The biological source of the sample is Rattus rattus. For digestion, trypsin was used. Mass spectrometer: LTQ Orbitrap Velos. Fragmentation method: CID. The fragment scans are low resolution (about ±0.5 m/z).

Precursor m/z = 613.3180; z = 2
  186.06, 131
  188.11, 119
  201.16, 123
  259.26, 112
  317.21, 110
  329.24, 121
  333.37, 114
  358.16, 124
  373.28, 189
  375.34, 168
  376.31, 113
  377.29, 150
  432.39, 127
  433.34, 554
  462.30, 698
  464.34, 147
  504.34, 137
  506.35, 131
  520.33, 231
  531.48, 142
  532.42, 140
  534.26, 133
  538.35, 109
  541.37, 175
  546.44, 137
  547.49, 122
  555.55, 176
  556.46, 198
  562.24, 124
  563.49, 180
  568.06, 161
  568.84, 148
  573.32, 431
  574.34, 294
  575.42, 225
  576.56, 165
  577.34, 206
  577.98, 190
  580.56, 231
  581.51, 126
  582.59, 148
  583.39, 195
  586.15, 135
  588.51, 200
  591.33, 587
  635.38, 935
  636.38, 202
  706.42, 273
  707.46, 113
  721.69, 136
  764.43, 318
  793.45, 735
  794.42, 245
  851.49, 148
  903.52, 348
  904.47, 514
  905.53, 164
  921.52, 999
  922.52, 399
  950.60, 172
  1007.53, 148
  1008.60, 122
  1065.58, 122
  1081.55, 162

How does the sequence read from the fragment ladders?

The neutral mass calculated from the precursor m/z 613.3180 and charge 2+ is 1224.621 Da.

Reading from the C-terminal end, the y series starts at water plus a proton (19.018):
y 375.34: +356.32 = an unassigned stretch
y 462.30: +86.96 = S
y 591.33: +129.03 = E
y 706.42: +115.09 = D
y 793.45: +87.03 = S
Delta (MH+ - last y): 432.18 = Q with the terminal +304.21

b series, read from the N-terminus, starting from a proton (1.007):
b1 433.34: +432.33 = Q with the terminal +304.21
b2 520.33: +86.99 = S
b3 635.38: +115.05 = D
b4 764.43: +129.05 = E
b5 851.49: +87.06 = S
b6 950.60: +99.11 = V
Delta (MH+ - H2O - last b): 257.02 = a gap that could be A + W, or C(+57.02) + P, or E + Q, or R + T

These steps get as far as (+304.21)-QSDESV[257.02 Da], leaving the gaps open.

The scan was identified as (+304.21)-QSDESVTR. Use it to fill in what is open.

TR accounts for the 257.02 gap (calc. 257.149).
The peptide's calculated mass is 1224.625 Da.

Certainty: firm, 99%
Fragment ions: 375.34 [y3], 433.34 [b1], 462.30 [y4], 520.33 [b2], 591.33 [y5], 635.38 [b3], 636.38 [b3 iso1], 706.42 [y6], 707.46 [y6 iso1], 764.43 [b4], 793.45 [y7], 794.42 [y7 iso1], 851.49 [b5], 950.60 [b6]